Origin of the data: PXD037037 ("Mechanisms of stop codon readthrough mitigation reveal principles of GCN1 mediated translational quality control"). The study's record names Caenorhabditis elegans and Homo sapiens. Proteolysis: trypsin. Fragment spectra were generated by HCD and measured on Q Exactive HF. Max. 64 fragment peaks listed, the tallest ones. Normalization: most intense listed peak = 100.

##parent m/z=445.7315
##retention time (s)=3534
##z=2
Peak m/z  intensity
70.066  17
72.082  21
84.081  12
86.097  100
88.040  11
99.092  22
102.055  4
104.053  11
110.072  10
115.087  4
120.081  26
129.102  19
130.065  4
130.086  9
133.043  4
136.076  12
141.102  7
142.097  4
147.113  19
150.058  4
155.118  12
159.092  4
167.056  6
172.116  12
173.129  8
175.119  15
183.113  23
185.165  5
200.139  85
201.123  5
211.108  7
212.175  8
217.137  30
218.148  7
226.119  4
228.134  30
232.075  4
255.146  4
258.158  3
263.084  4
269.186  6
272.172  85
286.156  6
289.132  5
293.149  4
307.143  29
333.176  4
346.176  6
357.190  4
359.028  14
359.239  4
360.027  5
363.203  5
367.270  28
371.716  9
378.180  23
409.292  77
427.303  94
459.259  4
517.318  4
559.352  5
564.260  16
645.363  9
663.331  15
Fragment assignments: y1 = 147.113; y2 = 307.143; y3 = 378.180; y4 = 564.260; y5 = 663.331; b2 = 228.134; y1-H2O = 129.102; y1-NH3 = 130.086; y2-H2O = 289.132; b2-NH3 = 211.108; a2 = 200.139; int VWA = 357.190; V immonium = 72.082; K-NH3 immonium = 84.081; L/I immonium = 86.097; C(cam) immonium = 133.043; W immonium = 159.092
Call: NIVWAC[Carbamidomethyl]K, 99%
Modifications: carbamidomethylation on C6
Monoisotopic mass: 889.4480 Da
Precursor error: +0.5 ppm
Protein match: CX domain-containing protein (pqn-83, Q9U2K1)
Residues: 248-254
Species: Caenorhabditis elegans